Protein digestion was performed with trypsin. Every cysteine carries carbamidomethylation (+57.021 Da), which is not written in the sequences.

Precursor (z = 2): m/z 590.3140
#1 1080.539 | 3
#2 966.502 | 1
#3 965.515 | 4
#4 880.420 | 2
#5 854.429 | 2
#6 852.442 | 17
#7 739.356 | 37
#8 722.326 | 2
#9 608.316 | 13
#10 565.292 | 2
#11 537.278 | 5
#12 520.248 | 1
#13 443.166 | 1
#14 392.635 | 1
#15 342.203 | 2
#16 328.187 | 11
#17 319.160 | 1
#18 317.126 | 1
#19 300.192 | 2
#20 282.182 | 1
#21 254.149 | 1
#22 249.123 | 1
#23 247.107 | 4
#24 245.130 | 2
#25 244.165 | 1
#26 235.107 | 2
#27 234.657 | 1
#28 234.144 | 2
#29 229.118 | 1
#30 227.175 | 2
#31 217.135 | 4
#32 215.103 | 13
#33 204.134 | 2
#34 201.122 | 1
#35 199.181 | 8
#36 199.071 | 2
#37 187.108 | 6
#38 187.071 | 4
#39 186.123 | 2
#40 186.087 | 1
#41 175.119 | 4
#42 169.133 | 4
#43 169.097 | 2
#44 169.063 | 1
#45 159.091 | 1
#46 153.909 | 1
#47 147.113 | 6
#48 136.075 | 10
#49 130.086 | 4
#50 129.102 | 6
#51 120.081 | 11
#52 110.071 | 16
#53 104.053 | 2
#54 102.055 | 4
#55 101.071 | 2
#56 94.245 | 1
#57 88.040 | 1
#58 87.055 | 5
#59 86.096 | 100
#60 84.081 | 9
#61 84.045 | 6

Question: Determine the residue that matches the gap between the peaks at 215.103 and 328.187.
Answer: Spacing 113.084 -> leucine or isoleucine (L/I), residue mass 113.084.

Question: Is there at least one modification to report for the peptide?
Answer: No, nothing to report.

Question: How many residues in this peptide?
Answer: Peptide length = 10 residues.

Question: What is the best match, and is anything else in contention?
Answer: VDIIMANFTR (very high, 99%)

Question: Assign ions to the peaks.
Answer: imm. L/I = 86.10 | imm. N = 87.06 | imm. D = 88.04 | imm. M = 104.05 | imm. F = 120.08 | y1 = 175.12 | internal AN = 186.09 | a2 = 187.11 | internal II-28 = 199.18 | internal DI-28 = 201.12 | b2 = 215.10 | internal IM-28 = 217.14 | internal II = 227.18 | internal DI = 229.12 | internal IM = 245.13 | internal FT = 249.12 | a3 = 300.19 | internal MAN = 317.13 | b3 = 328.19 | internal DII = 342.20 | y4-17 = 520.25 | y4 = 537.28 | y5 = 608.32 | y6-17 = 722.33 | y6 = 739.36 | y7 = 852.44 | y8 = 965.52

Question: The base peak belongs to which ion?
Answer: The signal at m/z 86.096 corresponds to imm. L/I, namely the immonium ion of leucine or isoleucine.